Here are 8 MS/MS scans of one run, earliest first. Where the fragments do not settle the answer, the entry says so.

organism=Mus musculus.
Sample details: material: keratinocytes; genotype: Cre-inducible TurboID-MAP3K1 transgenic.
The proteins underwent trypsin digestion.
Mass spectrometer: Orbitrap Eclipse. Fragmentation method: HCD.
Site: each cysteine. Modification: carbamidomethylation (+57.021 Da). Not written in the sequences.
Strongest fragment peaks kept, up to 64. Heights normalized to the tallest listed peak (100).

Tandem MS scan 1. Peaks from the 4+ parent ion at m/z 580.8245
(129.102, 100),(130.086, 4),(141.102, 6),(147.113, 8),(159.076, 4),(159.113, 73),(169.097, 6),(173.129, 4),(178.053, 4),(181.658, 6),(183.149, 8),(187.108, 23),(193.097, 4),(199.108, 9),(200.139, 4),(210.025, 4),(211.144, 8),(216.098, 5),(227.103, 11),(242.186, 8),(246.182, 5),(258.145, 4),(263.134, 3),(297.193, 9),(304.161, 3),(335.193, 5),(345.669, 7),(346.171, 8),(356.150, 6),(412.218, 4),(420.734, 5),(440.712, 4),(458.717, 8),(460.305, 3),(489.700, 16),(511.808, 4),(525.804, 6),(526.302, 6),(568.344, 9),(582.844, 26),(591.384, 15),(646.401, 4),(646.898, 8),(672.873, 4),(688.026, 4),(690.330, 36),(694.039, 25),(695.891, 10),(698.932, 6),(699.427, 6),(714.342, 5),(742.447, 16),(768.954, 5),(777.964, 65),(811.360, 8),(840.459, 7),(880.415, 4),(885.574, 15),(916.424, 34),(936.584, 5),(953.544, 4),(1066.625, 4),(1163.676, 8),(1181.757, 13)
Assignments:
129.102: y1-H2O
130.086: y1-NH3
147.113: y1
242.186: b2
335.193: y3
345.669: y6^2
458.717: y8^2
690.330: y6
742.447: b14-H2O^2
916.424: y8
953.544: b9
Sequences that fit:
1) LKPAKDKDGKPLLPEPEETSK (90%)

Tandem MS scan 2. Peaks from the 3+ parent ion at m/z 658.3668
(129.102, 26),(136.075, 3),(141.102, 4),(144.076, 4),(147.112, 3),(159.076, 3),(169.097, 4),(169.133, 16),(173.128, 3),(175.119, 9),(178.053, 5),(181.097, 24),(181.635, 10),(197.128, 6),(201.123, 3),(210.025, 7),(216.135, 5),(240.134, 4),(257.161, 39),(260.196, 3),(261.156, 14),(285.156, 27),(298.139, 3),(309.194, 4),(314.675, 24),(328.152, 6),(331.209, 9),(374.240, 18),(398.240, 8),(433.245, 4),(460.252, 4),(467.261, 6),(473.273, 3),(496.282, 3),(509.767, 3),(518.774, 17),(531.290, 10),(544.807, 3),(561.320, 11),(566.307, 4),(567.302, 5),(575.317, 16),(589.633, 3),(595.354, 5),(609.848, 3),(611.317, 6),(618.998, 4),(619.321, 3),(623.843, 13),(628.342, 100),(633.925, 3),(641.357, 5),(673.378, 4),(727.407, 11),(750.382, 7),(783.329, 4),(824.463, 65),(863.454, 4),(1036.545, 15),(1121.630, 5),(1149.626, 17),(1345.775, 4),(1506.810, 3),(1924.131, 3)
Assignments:
129.102: y1-H2O
147.112: y1
460.252: b5
566.307: y12-H2O^2
575.317: y12^2
623.843: y13^2
727.407: b8
824.463: b9
1149.626: y12
Sequences that fit:
1) GFVGVIGPPGLQGLPGPPGEK (50%)
2) GFVGVIGPPLGQGLPGPPGEK (5%)
Two adjacent residues could be the other way round.

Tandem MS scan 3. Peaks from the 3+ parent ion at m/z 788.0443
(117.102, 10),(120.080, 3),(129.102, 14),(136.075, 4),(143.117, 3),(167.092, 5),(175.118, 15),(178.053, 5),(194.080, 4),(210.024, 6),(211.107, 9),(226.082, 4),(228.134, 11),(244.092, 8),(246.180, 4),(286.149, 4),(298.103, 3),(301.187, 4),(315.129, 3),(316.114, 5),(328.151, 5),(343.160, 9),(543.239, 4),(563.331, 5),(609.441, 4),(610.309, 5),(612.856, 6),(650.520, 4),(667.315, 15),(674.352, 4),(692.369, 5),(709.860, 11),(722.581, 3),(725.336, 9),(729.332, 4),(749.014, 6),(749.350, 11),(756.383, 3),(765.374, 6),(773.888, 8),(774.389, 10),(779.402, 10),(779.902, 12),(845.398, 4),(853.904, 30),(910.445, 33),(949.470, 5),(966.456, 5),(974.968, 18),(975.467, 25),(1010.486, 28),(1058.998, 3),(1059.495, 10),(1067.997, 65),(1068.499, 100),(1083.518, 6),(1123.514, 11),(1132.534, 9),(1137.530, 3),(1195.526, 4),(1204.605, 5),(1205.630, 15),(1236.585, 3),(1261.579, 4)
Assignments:
120.080: F immonium
175.118: y1
211.107: b2-NH3
228.134: b2
244.092: internal-QD
286.149: y2-NH3
298.103: internal-DAE-H2O
315.129: internal-QDA
316.114: internal-DAE
343.160: b3
543.239: b5
563.331: y4
610.309: y9^2
692.369: y5
709.860: y11^2
765.374: y12-NH3^2
773.888: y12^2
774.389: y12^2 iso1
845.398: y13-NH3^2
853.904: y13^2
910.445: y14^2
949.470: y7
966.456: y15-NH3^2
974.968: y15^2
975.467: y15^2 iso1
1010.486: y16^2
1058.998: y17-H2O^2
1059.495: y17-NH3^2
1067.997: y17^2
1068.499: y17^2 iso1
1123.514: y18-NH3^2
Sequences that fit:
1) VQDAELCQAQNRQEEFLQR (99%)

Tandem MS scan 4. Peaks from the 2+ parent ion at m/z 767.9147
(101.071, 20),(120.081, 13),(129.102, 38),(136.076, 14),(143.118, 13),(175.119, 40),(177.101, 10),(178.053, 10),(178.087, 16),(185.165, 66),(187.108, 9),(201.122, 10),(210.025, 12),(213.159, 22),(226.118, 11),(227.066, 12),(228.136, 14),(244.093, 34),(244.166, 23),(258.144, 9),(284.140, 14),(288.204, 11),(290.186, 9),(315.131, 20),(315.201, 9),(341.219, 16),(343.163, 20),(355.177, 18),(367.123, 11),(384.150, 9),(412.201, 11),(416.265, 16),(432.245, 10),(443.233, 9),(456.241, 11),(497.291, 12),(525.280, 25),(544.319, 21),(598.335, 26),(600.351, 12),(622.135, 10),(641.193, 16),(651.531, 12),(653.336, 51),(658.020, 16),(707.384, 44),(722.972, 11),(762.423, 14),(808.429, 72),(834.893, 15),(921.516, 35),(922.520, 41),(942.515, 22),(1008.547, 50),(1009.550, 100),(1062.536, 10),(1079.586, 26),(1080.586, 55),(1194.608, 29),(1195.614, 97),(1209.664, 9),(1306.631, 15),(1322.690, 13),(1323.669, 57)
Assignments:
101.071: Q immonium
136.076: Y immonium
175.119: y1
185.165: a2
213.159: b2
288.204: y2
315.131: internal-QDA
341.219: b3
343.163: internal-VQD
416.265: y3
456.241: b4
544.319: y4
707.384: y5
808.429: y6
921.516: y7
1008.547: y8
1079.586: y9
1194.608: y10
Sequences that fit:
1) IVQDASLTYQQLR (99%)

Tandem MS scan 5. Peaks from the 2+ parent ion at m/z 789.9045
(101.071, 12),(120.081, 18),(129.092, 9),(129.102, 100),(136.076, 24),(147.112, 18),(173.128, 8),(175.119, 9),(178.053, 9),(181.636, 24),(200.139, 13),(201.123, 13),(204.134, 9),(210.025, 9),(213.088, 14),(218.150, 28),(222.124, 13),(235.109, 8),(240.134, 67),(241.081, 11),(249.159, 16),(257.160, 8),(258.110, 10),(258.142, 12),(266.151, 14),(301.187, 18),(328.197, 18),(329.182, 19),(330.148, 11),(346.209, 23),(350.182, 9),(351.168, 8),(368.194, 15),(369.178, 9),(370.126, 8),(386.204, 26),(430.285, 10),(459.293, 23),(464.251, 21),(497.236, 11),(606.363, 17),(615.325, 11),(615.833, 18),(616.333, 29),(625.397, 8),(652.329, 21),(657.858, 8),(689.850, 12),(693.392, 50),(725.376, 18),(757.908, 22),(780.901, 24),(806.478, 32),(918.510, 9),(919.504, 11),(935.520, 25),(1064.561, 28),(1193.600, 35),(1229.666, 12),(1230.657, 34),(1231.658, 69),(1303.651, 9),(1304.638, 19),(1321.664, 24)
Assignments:
101.071: Q immonium
120.081: F immonium
129.102: y1-H2O
147.112: y1
200.139: y2-H2O
201.123: y2-NH3
218.150: y2
235.109: internal-SF
240.134: b2-H2O
257.160: internal-KQ
258.110: internal-QE
258.142: b2
328.197: y3-H2O
329.182: y3-NH3
346.209: y3
368.194: b3-H2O
369.178: b3-NH3
386.204: b3
459.293: y4
497.236: b4-H2O
606.363: y5
652.329: y11-H2O^2
693.392: y6
725.376: y12^2
780.901: prec-H2O^2
806.478: y7
935.520: y8
1064.561: y9
1193.600: y10
1303.651: y11-H2O
1304.638: y11-NH3
1321.664: y11
Sequences that fit:
1) EKQEEELSFLQAK (99%)

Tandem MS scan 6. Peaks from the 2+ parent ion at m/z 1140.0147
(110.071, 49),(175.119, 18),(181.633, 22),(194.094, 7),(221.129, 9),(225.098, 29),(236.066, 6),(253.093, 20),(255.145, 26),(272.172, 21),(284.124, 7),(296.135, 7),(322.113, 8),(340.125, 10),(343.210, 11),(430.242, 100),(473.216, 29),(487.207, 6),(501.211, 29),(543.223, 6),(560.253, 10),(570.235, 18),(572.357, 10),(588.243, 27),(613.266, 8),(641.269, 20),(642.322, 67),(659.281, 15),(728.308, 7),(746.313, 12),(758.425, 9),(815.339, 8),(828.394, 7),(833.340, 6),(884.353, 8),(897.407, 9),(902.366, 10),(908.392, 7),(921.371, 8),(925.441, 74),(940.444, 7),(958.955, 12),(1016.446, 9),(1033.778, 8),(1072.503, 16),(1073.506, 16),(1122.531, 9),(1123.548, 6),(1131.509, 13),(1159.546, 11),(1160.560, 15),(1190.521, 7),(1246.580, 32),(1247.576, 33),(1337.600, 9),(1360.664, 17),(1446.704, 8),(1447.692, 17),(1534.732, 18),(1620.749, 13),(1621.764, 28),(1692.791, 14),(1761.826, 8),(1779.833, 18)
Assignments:
110.071: H immonium
175.119: y1
221.129: a2
225.098: internal-HS
253.093: internal-DH
255.145: y2-NH3
272.172: y2
284.124: internal-PGE
296.135: internal-HSA
322.113: internal-DHS-H2O
340.125: internal-DHS
343.210: y3
430.242: y4
473.216: a4
501.211: b4
570.235: b5-H2O
588.243: b5
641.269: b6-H2O
642.322: y6
659.281: b6
728.308: b7-H2O
746.313: b7
815.339: b8-H2O
828.394: y8
833.340: b8
902.366: b9-H2O
925.441: y9
1072.503: y10
1073.506: y10 iso1
1131.509: prec-NH3^2
1159.546: y11
1160.560: y11 iso1
1246.580: y12
1247.576: y12 iso1
1446.704: y14
1620.749: y16
Sequences that fit:
1) TFDHSASSSLSSFPGEPDSAPR (99%)

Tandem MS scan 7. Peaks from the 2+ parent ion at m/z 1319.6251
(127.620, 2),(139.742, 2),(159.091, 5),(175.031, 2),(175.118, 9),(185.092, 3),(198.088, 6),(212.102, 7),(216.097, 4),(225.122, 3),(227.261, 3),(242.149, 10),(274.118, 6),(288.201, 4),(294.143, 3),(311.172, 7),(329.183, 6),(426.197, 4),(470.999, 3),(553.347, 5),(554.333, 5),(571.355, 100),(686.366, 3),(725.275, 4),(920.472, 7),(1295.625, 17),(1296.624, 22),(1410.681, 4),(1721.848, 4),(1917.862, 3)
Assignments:
159.091: W immonium
175.118: y1
185.092: internal-PS
198.088: internal-QS-H2O
212.102: internal-NP
216.097: internal-QS
225.122: b2-NH3
242.149: b2
274.118: internal-SW
288.201: y2
311.172: b3-H2O
329.183: b3
426.197: internal-PNVD
553.347: y5-H2O
554.333: y5-NH3
571.355: y5
725.275: internal-PYDAYD
920.472: y8
1295.625: y11
1296.624: y11 iso1
1917.862: y17-H2O
Sequences that fit:
1) IQSWSTTNPNVDPYDAYDPSVLR (90%)

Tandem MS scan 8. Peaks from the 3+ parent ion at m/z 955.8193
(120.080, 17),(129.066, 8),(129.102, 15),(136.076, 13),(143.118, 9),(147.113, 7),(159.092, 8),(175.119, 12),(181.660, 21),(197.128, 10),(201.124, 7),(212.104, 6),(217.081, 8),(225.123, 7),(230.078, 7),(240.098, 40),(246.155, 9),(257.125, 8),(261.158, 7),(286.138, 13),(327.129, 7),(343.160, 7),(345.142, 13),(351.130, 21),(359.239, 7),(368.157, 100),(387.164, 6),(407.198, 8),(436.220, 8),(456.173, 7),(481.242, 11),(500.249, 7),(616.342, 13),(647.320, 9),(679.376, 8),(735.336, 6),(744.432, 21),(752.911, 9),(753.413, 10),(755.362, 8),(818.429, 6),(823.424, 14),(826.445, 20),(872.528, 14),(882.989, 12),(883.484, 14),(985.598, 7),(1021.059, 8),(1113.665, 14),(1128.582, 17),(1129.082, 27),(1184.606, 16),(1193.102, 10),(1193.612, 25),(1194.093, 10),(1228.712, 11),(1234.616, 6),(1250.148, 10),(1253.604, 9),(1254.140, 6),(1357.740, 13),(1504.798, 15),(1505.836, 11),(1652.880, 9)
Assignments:
120.080: F immonium
175.119: y1
212.104: a2
217.081: internal-ES
240.098: b2
246.155: y2
257.125: internal-QQ
261.158: internal-FL
327.129: internal-SEQ-H2O
345.142: internal-SEQ
351.130: b3-NH3
359.239: y3
368.157: b3
481.242: b4
616.342: y5
679.376: y11^2
744.432: y6
752.911: y12^2
753.413: y12^2 iso1
826.445: y13^2
872.528: y7
882.989: y14^2
883.484: y14^2 iso1
985.598: y8
1113.665: y9
1128.582: y18^2
1129.082: y18^2 iso1
1184.606: y19-NH3^2
1193.102: y19^2
1193.612: y19^2 iso1
1228.712: y10
1357.740: y11
1504.798: y12
Sequences that fit:
1) [Gln->pyro-Glu]-QQQLESEQFLFFEDQLKKQELAR (99%)